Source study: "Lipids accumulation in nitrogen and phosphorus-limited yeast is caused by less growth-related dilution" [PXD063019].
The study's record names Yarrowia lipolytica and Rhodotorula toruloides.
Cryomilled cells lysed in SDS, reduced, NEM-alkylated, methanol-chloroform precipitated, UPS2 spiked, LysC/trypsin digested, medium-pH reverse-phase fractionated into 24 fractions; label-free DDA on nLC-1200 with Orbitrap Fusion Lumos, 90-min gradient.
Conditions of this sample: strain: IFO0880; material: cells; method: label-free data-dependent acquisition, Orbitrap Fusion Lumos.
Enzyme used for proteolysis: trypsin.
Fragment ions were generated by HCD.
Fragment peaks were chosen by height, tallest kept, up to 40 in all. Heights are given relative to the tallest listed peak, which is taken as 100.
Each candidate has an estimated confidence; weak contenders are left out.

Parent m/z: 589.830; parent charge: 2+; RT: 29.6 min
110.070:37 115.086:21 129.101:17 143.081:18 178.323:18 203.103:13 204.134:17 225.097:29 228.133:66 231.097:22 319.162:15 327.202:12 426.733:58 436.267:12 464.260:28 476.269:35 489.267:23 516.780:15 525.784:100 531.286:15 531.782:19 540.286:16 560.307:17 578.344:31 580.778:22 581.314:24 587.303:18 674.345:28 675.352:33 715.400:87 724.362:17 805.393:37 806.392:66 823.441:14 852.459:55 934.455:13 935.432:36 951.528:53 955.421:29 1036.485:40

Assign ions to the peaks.
y4 578.344 | y5 715.400 | y6 852.459 | y6²⁺ 426.733 | y7 951.528 | y7²⁺ 476.269 | y8²⁺ 540.286 | b2 228.133 | b3 327.202 | b4 464.260 | b8²⁺ 516.780 | y1-H2O 129.101 | y8-NH3²⁺ 531.782 | a4 436.267 | p-NH3²⁺ 581.314 | imm H 110.070

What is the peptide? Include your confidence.
VQVHHQFRK
Certainty: confident, 99%
Competing matches: none

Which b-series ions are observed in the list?
b2, b3, b4 and b8.